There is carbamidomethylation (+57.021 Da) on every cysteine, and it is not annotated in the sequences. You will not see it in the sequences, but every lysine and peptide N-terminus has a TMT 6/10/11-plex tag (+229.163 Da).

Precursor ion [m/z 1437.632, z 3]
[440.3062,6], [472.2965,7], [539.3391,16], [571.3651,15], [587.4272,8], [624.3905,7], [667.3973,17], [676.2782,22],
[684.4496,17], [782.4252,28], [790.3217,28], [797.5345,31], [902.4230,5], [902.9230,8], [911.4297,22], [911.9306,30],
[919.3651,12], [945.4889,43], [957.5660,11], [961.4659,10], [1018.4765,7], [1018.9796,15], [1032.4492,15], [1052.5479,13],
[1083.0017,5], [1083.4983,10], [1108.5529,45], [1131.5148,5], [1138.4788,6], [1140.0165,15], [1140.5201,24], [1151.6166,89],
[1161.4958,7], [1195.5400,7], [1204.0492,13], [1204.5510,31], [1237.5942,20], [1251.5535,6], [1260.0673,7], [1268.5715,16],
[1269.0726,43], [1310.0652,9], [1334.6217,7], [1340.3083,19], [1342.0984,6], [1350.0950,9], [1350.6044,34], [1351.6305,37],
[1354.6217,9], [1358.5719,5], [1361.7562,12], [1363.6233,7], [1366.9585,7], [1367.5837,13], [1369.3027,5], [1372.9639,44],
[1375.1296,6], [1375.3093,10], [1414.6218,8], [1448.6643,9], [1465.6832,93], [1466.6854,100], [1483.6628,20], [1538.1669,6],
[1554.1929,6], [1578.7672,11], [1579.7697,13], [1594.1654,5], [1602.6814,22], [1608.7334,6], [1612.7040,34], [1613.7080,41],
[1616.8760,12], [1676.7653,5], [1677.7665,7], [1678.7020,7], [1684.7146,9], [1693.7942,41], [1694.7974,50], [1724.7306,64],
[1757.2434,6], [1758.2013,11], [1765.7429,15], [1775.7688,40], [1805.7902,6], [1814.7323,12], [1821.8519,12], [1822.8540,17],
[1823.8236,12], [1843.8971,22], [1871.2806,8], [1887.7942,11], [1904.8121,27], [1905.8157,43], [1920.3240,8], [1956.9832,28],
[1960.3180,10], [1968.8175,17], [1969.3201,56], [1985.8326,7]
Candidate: IEVLLCS[+79.9663]DDEEYEQNEDVQDINNEYYDQYK, probability 0.99
PTMs: phosphorylation on S7
Theoretical neutral mass: 4309.8816 Da
Bonds covered: 25 of 29
Peak identities: 472.2965: b2; 539.3391: y2; 571.3651: b3; 667.3973: y3; 684.4496: b4; 782.4252: y4; 797.5345: b5; 902.4230: y12-H2O++; 902.9230: y12-NH3++; 911.4297: y12++; 911.9306: y12++ iso1; 945.4889: y5; 957.5660: b6; 1018.4765: y14++; 1018.9796: y14++ iso1; 1083.0017: y15++; 1083.4983: y15++ iso1; 1108.5529: y6; 1131.5148: y16-NH3++; 1140.0165: y16++; 1140.5201: y16++ iso1; 1195.5400: y17-NH3++; 1204.0492: y17++; 1204.5510: y17++ iso1; 1237.5942: y7; 1260.0673: y18-NH3++; 1268.5715: y18++; 1269.0726: y18++ iso1; 1334.6217: y8-NH3; 1350.0950: y19++; 1351.6305: y8; 1354.6217: b9; 1414.6218: y20++; 1448.6643: y9-NH3; 1465.6832: y9; 1466.6854: y9 iso1; 1483.6628: b10; 1578.7672: y10; 1579.7697: y10 iso1; 1594.1654: y23++; 1612.7040: b11; 1613.7080: b11 iso1; 1676.7653: y11-NH3; 1677.7665: y11-NH3 iso1; 1693.7942: y11; 1694.7974: y11 iso1; 1775.7688: b12; 1821.8519: y12; 1822.8540: y12 iso1; 1904.8121: b13; 1905.8157: b13 iso1

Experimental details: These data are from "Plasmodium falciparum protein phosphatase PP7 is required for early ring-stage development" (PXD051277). The analysed material came from Plasmodium falciparum 3D7. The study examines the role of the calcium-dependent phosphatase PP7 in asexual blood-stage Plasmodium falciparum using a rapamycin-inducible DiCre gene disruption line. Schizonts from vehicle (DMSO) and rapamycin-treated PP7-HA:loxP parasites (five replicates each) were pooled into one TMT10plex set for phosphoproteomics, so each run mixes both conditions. Recorded for this sample: strain: 3D7 DiCre PP7-HA:loxP; material: schizonts (saponin-lysed parasite pellet); medium: RPMI 1640 with Albumax II in human erythrocytes; extract: SMOAC phosphopeptide enrichment, basic reversed-phase fractionation; tmt channels: vehicle (DMSO) vs rapamycin-induced PP7 disruption, 5 each; fraction: fraction 4. Protease: trypsin. Spectra from Orbitrap Eclipse, fragmentation method CID.